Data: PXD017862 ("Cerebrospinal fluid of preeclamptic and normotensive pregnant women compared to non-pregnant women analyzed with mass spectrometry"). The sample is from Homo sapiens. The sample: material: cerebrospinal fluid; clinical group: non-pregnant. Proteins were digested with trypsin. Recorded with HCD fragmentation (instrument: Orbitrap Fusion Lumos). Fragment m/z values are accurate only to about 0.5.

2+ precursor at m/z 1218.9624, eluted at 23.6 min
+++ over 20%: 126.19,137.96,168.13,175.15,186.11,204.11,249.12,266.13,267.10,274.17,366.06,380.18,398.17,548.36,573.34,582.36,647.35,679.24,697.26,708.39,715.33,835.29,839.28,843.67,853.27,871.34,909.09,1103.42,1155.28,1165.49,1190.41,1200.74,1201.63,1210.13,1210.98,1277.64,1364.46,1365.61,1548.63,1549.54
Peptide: Q[+0.9840]HMDSDSSPSSSSTYC[+57.0215]NQMMR (98%)
Modified residues: deamidation on Q1 and carbamidomethylation on C16
Elemental formula: C93H145N29O40S4
Calculated monoisotopic mass: 2435.9086 Da
Error: +0.7 ppm
Bond coverage: 11 of 20
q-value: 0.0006
Protein's organism: Homo sapiens
Order taken from the database: Q1-H2, D4-D6, P9-S10, T14-Y15, N17-M20
Fragment ions:
  175.15 y1
  249.12 b2-H2O
  267.10 b2
  380.18 b3-H2O
  398.17 b3
  548.36 y4-NH3
  582.36 b5-H2O
  679.24 y5
  697.26 b6-H2O
  715.33 b6
  839.28 y6
  871.34 b8-H2O
  1103.42 y8
  1190.41 y9
  1210.13 p-H2O^2+
  1277.64 y10
  1364.46 y11
  1365.61 y11 M+1
  1548.63 y13
  1549.54 y13 M+1